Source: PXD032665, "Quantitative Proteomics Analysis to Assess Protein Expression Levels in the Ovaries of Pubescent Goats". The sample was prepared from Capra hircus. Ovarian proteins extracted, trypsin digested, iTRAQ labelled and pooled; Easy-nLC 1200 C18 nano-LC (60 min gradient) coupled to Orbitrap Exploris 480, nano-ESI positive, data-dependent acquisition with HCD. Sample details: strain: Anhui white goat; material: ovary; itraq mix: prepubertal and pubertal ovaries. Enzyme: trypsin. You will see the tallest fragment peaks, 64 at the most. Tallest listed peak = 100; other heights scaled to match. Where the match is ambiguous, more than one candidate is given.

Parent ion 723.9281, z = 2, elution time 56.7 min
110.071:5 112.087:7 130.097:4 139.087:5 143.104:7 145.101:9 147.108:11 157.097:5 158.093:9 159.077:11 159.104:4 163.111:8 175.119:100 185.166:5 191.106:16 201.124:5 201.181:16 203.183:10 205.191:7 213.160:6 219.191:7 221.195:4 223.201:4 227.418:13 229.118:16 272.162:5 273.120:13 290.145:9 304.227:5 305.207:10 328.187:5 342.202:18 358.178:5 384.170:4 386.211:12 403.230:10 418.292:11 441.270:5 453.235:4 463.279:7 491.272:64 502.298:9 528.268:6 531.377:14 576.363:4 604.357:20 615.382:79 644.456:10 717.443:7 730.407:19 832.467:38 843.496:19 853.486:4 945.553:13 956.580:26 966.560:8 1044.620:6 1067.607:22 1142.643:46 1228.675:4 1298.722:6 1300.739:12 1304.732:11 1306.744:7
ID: [+304.2054]-E[+57.0215]IIDLVLDR
Chance of being right: 45%
Other contenders: [+304.2054]-E[+57.0215]LIDLVLDR (45%)
The sequence fits with Ile and with Leu.
Precursor neutral mass: 1445.842 Da
Matched peaks for the leading candidate:
110.071 5 ?
112.087 7 R-NH3 immonium
130.097 4 ?
139.087 5 ?
143.104 7 ?
145.101 9 ?
147.108 11 ?
157.097 5 ?
158.093 9 y1-NH3
159.077 11 ?
159.104 4 ?
163.111 8 ?
175.119 100 y1
185.166 5 internal-LV-CO
191.106 16 ?
201.124 5 internal-ID-CO
201.181 16 ?
203.183 10 ?
205.191 7 ?
213.160 6 internal-LV
219.191 7 ?
221.195 4 ?
223.201 4 ?
227.418 13 ?
229.118 16 internal-ID
272.162 5 ?
273.120 13 y2-NH3
290.145 9 y2
304.227 5 ?
305.207 10 ?
328.187 5 internal-DLV
342.202 18 internal-IID
358.178 5 ?
384.170 4 ?
386.211 12 ?
403.230 10 y3
418.292 11 ?
441.270 5 internal-IDLV
453.235 4 ?
463.279 7 a1
491.272 64 b1
502.298 9 y4
528.268 6 ?
531.377 14 ?
576.363 4 a2
604.357 20 b2
615.382 79 y5
644.456 10 ?
717.443 7 b3
730.407 19 y6
832.467 38 b4
843.496 19 y7
853.486 4 ?
945.553 13 b5
956.580 26 y8
966.560 8 ?
1044.620 6 b6
1067.607 22 ?
1142.643 46 ?
1228.675 4 ?
1298.722 6 ?
1300.739 12 ?
1304.732 11 ?
1306.744 7 ?